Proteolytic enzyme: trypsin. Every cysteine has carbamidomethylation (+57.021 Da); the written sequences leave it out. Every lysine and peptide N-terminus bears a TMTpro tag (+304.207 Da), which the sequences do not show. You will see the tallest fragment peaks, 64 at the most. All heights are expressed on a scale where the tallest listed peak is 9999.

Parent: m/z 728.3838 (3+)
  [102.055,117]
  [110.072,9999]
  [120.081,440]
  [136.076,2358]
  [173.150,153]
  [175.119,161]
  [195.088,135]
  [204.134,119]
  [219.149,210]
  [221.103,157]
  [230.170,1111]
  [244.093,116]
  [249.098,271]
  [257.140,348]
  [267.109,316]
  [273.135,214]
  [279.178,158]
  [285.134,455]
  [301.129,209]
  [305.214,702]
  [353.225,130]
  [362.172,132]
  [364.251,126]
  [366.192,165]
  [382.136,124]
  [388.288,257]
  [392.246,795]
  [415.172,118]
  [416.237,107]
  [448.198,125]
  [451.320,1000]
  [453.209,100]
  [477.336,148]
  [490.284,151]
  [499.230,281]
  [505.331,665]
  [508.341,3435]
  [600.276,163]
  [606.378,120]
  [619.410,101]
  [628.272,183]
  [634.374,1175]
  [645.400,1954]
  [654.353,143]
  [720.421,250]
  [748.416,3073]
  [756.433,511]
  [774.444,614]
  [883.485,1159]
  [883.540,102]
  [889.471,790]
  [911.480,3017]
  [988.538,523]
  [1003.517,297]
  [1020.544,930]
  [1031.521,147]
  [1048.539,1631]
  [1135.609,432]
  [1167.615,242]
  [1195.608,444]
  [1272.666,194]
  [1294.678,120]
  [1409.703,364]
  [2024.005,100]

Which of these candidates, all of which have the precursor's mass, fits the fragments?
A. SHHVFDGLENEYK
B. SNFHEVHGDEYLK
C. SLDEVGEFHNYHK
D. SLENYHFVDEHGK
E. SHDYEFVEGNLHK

Option D. b and y ions matched: 2 for A, 2 for B, 3 for C, 17 for D and 2 for E.

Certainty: 0.99
Fragment annotation:
imm E 102.055
imm H 110.072
imm F 120.081
imm Y 136.076
int HG 195.088
int EN 244.093
int EH-H2O 249.098
int HF-CO 257.140
int EH 267.109
int YH-CO 273.135
int HF 285.134
int YH 301.129
cleaved tag 305.214
int FVD 362.172
a1 364.251
int DEH 382.136
b1 392.246
int NYH 415.172
int YHF 448.198
y1 451.320
a2 477.336
int HFVD 499.230
b2 505.331
y2 508.341
a3 606.378
b3 634.374
y3 645.400
a4 720.421
b4 748.416
y4-H2O 756.433
y4 774.444
a5 883.485
y5 889.471
b5 911.480
y6 988.538
a6 1020.544
b6-NH3 1031.521
b6 1048.539
y7 1135.609
a7 1167.615
b7 1195.608
y8 1272.666
b8 1294.678
b9 1409.703